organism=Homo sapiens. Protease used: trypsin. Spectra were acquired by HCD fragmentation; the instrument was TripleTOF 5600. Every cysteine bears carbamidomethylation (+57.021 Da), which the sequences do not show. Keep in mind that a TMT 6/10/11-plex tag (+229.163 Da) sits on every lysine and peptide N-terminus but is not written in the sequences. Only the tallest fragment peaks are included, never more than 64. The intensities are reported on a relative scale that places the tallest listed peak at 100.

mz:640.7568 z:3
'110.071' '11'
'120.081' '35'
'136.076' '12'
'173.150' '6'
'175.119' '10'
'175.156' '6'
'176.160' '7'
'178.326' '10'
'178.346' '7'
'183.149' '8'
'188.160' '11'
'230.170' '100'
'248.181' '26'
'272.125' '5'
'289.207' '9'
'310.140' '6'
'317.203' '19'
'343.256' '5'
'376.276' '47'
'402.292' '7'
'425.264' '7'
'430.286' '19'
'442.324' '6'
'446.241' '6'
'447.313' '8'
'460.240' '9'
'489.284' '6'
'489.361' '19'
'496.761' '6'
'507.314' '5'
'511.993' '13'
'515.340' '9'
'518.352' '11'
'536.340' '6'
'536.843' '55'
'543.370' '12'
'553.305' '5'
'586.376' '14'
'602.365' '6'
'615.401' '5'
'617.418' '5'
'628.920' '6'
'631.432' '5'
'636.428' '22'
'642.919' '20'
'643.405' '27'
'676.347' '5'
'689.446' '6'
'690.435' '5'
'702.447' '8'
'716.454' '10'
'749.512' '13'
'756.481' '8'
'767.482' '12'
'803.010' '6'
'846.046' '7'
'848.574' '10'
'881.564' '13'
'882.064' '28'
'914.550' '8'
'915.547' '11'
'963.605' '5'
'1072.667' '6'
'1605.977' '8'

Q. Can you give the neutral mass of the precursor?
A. A neutral mass of 1919.249 Da follows from (m/z − 1.00728) × 3.

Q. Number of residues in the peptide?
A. It contains 11 residues.

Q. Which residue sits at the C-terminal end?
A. Lysine (K).

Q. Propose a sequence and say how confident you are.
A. {"SLLGKDVLFLK": "high, 99%"}

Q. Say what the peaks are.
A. 120.081 (F immonium); 230.170 (whole tag); 289.207 (a1); 317.203 (b1); 376.276 (y1); 402.292 (a2); 430.286 (b2); 489.361 (y2); 536.843 (b6²⁺); 543.370 (b3); 586.376 (b7²⁺); 636.428 (y3); 642.919 (b8²⁺); 689.446 (y8²⁺); 716.454 (b9²⁺); 749.512 (y4); 848.574 (y5); 963.605 (y6); 1072.667 (b6)

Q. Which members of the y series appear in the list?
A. y1, y2, y3, y4, y5, y6 and y8.

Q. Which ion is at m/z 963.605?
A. That's y6 at m/z 963.605, in other words the last 6 residues (DVLFLK), charge 1+.